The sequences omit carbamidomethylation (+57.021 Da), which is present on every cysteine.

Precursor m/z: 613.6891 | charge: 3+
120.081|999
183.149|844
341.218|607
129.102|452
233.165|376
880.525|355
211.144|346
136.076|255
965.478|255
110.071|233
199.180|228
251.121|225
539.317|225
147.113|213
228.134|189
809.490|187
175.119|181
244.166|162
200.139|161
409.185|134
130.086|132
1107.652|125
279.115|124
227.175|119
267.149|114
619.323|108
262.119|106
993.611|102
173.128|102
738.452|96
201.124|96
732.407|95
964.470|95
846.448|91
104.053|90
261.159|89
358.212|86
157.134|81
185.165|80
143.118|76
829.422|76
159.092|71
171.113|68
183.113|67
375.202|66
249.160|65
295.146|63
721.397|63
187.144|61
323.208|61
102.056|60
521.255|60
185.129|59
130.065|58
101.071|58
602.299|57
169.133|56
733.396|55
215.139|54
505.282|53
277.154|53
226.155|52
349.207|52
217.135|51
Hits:
1. PIFFNLNIAAAKPTPPK (firm)
Chemical formula: C89H139N21O21
Monoisotopic mass: 1838.0454 Da
Matched intensity: 66%
Bond coverage: 13 of 16
Source protein: Protein SON (SON, P18583)
Protein's organism: Homo sapiens
Order not shown by the fragments: P1-I2, A11-K12, P13-T14
Identified fragments: y1 = 147.113 | y2 = 244.166 | y3 = 341.218 | y3++ = 171.113 | y5 = 539.317 | y7 = 738.452 | y8 = 809.490 | y9 = 880.525 | y10 = 993.611 | y11 = 1107.652 | b2 = 211.144 | b3 = 358.212 | b4 = 505.282 | b5 = 619.323 | b6 = 732.407 | b7 = 846.448 | y1-H2O = 129.102 | y1-NH3 = 130.086 | y2-H2O = 226.155 | y3-H2O = 323.208 | y5-H2O++ = 261.159 | b5-NH3 = 602.299 | b7-NH3 = 829.422 | a2 = 183.149 | int. IA-CO = 157.134 | int. IA = 185.129 | int. AK = 200.139 | int. NL = 228.134 | int. FN = 262.119 | int. FF-CO = 267.149 | int. FF = 295.146 | int. FNL = 375.202 | int. FFN = 409.185 | Imm-F = 120.081

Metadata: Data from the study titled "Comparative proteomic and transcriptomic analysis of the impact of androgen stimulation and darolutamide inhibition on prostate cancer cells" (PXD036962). The specimen is from Homo sapiens. The sample: strain: VCaP; material: prostate cancer cell line. Protein digestion was performed with trypsin. Instrument: Q Exactive Plus, HCD.